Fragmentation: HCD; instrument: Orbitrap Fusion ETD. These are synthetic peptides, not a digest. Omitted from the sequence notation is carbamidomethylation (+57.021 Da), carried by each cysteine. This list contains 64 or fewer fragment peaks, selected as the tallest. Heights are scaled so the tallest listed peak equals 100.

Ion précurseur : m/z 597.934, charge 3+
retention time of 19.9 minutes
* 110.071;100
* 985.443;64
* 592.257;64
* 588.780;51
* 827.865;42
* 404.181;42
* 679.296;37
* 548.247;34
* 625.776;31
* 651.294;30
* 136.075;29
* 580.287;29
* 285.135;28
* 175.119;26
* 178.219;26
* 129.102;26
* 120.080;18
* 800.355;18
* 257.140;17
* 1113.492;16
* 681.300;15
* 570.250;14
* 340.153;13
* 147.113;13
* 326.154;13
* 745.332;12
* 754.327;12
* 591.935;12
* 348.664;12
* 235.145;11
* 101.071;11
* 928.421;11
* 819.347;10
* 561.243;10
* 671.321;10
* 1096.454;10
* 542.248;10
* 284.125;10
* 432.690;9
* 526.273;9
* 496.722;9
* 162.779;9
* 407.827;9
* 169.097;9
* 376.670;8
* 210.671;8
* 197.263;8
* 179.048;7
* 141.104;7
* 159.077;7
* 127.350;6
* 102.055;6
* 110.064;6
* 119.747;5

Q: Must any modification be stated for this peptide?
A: Nope.

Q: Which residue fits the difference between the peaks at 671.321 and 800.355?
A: Gap of 129.034 observed, consistent with residue mass 129.043 for glutamate (E).

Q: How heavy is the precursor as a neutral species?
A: 1790.780 Da; that is (m/z − 1.00728) times 3.

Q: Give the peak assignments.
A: 110.07 is imm. H | 985.44 is y8 | 592.26 is precursor-NH3 3+ | 827.87 is y13 2+ | 404.18 is b6 2+ | 679.30 is b5 | 548.25 is y9-H2O 2+ | 625.78 is b10 2+ | 651.29 is a5 | 136.08 is imm. Y | 285.14 is b2 | 175.12 is y1 | 120.08 is imm. F | 800.36 is y6 | 257.14 is a2 | 1113.49 is y9 | 681.30 is y11-NH3 2+ | 340.15 is b5 2+ | 745.33 is y12-H2O 2+ | 754.33 is y12 2+ | 591.94 is precursor-H2O 3+ | 101.07 is imm. Q | 928.42 is y7 | 819.35 is y13-NH3 2+ | 561.24 is b9 2+ | 671.32 is y5 | 1096.45 is y9-NH3 | 542.25 is b4 | 432.69 is b7 2+ | 496.72 is b8 2+ | 102.06 is imm. E

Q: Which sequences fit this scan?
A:
- HFEQHQGQEEGYFR (prob. 99%)